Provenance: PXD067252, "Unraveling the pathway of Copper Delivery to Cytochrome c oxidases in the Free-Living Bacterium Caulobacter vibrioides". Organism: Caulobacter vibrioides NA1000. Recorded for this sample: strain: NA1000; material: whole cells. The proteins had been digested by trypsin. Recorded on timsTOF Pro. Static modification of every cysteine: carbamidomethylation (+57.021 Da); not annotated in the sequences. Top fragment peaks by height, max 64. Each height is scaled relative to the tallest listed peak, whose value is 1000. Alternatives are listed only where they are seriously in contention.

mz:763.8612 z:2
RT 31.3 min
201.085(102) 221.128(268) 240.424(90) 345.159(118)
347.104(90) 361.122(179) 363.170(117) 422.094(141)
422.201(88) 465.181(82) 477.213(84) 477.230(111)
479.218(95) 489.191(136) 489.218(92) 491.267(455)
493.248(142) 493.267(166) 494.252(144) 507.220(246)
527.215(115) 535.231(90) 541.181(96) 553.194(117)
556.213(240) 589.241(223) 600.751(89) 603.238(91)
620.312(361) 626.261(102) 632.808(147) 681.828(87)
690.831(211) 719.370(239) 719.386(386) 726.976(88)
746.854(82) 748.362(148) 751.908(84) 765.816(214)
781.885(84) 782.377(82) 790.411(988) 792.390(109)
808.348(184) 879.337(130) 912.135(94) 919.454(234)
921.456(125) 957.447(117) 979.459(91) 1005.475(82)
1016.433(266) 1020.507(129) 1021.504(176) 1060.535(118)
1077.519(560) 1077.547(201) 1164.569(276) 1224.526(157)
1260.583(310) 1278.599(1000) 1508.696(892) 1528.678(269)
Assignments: {"491.267": "y(4)", "620.312": "y(5)", "719.370": "y(6)", "790.411": "y(7)", "919.454": "y(8)", "1020.507": "y(9)", "1077.519": "y(10)", "1164.569": "y(11)", "1278.599": "y(12)", "363.170": "b(3)", "507.220": "b(5)", "808.348": "b(8)", "1260.583": "y(12)-18", "345.159": "b(3)-18", "489.218": "b(5)-18", "221.128": "a(2)", "201.085": "int(EA)"}
Top candidate: FTNSGTEAVECALK
Reliability: very high
Other possibilities: none close
Formula: C64H103N17O24S | Precursor mass error: -0.3 ppm | Bond coverage: 9 of 13 | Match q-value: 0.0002 | Cleavage: one end was not made by the enzyme | Order not shown by the fragments: F1-T2, C11-K14